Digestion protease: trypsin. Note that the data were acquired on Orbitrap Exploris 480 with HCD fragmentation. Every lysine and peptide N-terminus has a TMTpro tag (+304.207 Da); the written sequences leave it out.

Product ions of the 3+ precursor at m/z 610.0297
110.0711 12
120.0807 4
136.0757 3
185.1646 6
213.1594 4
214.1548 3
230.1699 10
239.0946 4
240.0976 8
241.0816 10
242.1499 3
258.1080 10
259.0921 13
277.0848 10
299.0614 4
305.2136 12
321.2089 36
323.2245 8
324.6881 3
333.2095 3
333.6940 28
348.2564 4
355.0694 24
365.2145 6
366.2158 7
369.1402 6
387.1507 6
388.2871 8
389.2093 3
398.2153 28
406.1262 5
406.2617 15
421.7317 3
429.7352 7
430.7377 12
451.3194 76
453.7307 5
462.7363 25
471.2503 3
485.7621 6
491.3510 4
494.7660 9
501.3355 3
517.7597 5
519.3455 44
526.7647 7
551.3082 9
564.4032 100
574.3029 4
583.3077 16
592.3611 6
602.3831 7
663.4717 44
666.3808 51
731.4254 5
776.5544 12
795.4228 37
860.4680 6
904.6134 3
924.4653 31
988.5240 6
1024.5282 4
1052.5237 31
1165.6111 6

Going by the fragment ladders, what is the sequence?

In neutral form, the 3+ precursor at m/z 610.0297 has a mass of 1827.067 Da.

Here is the y series, read from the C-terminus and starting from water plus a proton (19.018):
y1 451.3194: +432.3016 = K(+304.21)
y2 564.4032: +113.0838 = L/I
y3 663.4717: +99.0685 = V
y4 776.5544: +113.0827 = L/I
y5 904.6134: +128.0590 = Q
Gap between the last y ion and the whole peptide (MH+): 923.46 = an open gap

b series read N-terminus first; origin at a proton (1.007):
b1 406.2617: +405.2544 = T with the terminal +304.21
b2 519.3455: +113.0838 = L/I
b3 666.3808: +147.0353 = M(+15.99)
b4 795.4228: +129.0420 = E
b5 924.4653: +129.0425 = E
b6 1052.5237: +128.0584 = Q
b7 1165.6111: +113.0874 = L/I
Subtract the last b ion from the whole peptide (MH+, less water): 644.45 = an open gap

It matches TIM[Oxidation]EEQLVLK, which is 1827.067 Da by calculation. Telling L from I takes more than these masses.

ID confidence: 0.99
Fragment matches:
* 564.4032 = y2
* 451.3194 = y1
* 666.3808 = b3
* 519.3455 = b2
* 663.4717 = y3
* 795.4228 = b4
* 924.4653 = b5
* 1052.5237 = b6
* 406.2617 = b1
* 259.0921 = internal EE
* 776.5544 = y4
* 305.2136 = tag ion
* 241.0816 = internal EE-18
* 277.0848 = internal M[Oxidation]E
* 258.1080 = internal EQ
* 240.0976 = internal EQ-18
* 602.3831 = b3-64
* 185.1646 = internal LV-28
* 369.1402 = internal EEQ-18
* 988.5240 = b6-64
* 860.4680 = b5-64
* 387.1507 = internal EEQ
* 1165.6111 = b7
* 731.4254 = b4-64
* 406.1262 = internal M[Oxidation]EE
* 1024.5282 = a6
* 213.1594 = internal LV
* 491.3510 = a2
* 242.1499 = internal QL
* 904.6134 = y5
* 214.1548 = internal QL-28
* 501.3355 = b2-18